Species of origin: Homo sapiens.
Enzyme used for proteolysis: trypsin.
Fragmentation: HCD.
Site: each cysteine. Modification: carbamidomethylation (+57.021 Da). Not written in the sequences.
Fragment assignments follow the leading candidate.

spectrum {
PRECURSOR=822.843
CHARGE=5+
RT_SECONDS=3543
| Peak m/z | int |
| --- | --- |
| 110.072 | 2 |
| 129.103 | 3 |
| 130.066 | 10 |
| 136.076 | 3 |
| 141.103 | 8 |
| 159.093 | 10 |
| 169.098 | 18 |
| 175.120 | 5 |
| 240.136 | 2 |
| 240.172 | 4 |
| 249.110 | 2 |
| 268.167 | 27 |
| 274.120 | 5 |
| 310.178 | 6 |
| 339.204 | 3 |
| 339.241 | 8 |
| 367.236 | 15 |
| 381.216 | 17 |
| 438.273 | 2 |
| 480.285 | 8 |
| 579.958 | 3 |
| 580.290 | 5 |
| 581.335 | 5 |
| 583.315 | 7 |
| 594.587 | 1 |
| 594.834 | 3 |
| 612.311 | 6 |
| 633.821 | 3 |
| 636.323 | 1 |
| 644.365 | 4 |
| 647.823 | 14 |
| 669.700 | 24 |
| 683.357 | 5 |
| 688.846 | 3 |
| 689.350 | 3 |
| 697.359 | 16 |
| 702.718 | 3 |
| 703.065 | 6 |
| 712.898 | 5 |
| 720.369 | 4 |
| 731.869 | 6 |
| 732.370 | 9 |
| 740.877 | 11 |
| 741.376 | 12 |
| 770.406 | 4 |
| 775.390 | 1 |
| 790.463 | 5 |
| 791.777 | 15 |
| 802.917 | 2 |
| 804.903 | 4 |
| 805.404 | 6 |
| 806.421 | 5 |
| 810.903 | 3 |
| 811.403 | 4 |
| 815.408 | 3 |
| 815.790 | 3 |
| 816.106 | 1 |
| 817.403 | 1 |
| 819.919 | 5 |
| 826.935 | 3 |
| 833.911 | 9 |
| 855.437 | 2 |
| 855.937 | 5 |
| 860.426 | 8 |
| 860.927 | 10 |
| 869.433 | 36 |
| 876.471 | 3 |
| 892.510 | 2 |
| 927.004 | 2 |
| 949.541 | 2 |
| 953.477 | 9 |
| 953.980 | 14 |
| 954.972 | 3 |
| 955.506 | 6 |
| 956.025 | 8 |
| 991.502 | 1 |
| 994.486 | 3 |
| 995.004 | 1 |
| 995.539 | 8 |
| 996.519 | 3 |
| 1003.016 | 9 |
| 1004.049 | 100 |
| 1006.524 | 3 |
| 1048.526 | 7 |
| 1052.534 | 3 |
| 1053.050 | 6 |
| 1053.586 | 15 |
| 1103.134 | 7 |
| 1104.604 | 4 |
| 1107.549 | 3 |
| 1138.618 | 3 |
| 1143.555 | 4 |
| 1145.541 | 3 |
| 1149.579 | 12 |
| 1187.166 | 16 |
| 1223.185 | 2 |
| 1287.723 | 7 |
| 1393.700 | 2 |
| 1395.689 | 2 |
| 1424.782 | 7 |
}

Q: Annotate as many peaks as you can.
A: 110.072 [imm H]; 136.076 [imm Y]; 141.103 [int AP-CO]; 159.093 [imm W]; 169.098 [int AP]; 175.120 [y1]; 240.136 [int APA]; 268.167 [int PAV]; 274.120 [int SW]; 339.204 [b3-NH3]; 367.236 [int PAVV]; 579.958 [b16 3+]; 580.290 [b16 3+ isotope]; 583.315 [int PGSLID]; 612.311 [b11 2+]; 644.365 [y11 2+]; 647.823 [b12 2+]; 669.700 [y18 3+]; 688.846 [b13-NH3 2+]; 689.350 [b13-NH3 2+ isotope]; 697.359 [b13 2+]; 702.718 [y19 3+]; 712.898 [y12 2+]; 731.869 [b14-H2O 2+]; 732.370 [b14-NH3 2+]; 740.877 [b14 2+]; 741.376 [b14 2+ isotope]; 770.406 [y13 2+]; 790.463 [y6]; 791.777 [y22 3+]; 826.935 [y14 2+]; 833.911 [b15 2+]; 860.426 [b16-H2O 2+]; 860.927 [b16-NH3 2+]; 869.433 [b16 2+]; 892.510 [b8]; 927.004 [y16 2+]; 953.477 [b18 2+]; 953.980 [b18 2+ isotope]; 955.506 [y17 2+]; 994.486 [b19-NH3 2+]; 995.539 [y18-NH3 2+]; 1003.016 [b19 2+]; 1004.049 [y18 2+]; 1052.534 [b20 2+]; 1053.586 [y19 2+]; 1138.618 [y21 2+]; 1187.166 [y22 2+]; 1287.723 [y11]; 1393.700 [b13]; 1424.782 [y12]

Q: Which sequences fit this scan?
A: KINNAHTIGCNAVSWAPAVVPGSLIDHPSGQKPNYIKR
Confidence in the match: 99%

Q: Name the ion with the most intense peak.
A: m/z 1004.049: y18 2+, the last 18 residues (PGSLIDHPSGQKPNYIKR), charge 2+.

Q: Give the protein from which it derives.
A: Protein SEC13 homolog (SEC13, P55735), residues 144 to 181.